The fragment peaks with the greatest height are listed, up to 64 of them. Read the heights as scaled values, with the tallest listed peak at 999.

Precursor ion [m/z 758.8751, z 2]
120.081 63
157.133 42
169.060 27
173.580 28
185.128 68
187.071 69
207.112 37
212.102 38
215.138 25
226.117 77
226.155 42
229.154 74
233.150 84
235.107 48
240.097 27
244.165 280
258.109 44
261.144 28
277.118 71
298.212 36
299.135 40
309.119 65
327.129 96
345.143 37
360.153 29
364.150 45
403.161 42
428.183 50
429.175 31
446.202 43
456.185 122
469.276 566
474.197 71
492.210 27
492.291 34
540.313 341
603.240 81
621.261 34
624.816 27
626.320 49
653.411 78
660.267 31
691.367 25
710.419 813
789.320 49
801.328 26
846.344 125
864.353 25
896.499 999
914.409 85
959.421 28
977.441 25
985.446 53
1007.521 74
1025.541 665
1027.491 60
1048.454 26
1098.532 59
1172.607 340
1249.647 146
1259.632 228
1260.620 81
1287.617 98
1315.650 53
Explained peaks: {"y2 +PK": 244.165, "y4 +PQ": 469.276, "y5 +A": 540.313, "y7 +GL": 710.419, "y8 +W": 896.499, "y9 +E": 1025.541, "y10 +F": 1172.607, "y11 +S": 1259.632, "b2 +EG": 187.071, "b3 +A": 258.109, "b4 +S": 345.143, "b5 +F": 492.210, "b8 +EWG": 864.353, "b9 +L": 977.441, "y2-H2O": 226.155, "y9-H2O": 1007.521, "b2-H2O": 169.060, "b3-H2O": 240.097, "b4-H2O": 327.129, "b5-H2O": 474.197, "b6-H2O": 603.240, "b7-H2O": 789.320, "b8-H2O": 846.344, "b9-H2O": 959.421, "internal LA-CO": 157.133, "internal LA": 185.128, "internal SF-CO": 207.112, "internal PQ": 226.117, "internal SF": 235.107, "internal FE": 277.118, "internal SFE": 364.150, "immonium F": 120.081}
Suggested sequence: EGASFEWGLAPQPK - 99%
Calculated monoisotopic mass: 1515.7358 Da; Precursor mass error: -0.1 ppm; Matched intensity: 76%; Bond coverage: 10 of 13; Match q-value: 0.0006; Precursor neutral mass: 1515.736 Da; Cleavage: one end was not made by the enzyme

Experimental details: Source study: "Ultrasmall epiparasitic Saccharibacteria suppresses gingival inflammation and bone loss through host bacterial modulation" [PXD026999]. Species: Schaalia odontolytica. Conditions of this sample: material: cell wall; medium: brain heart infusion (BHI) broth; time: 24 h growth; extract: mutanolysin-released cell wall proteins. Digested with trypsin. Spectrometer: Orbitrap Fusion.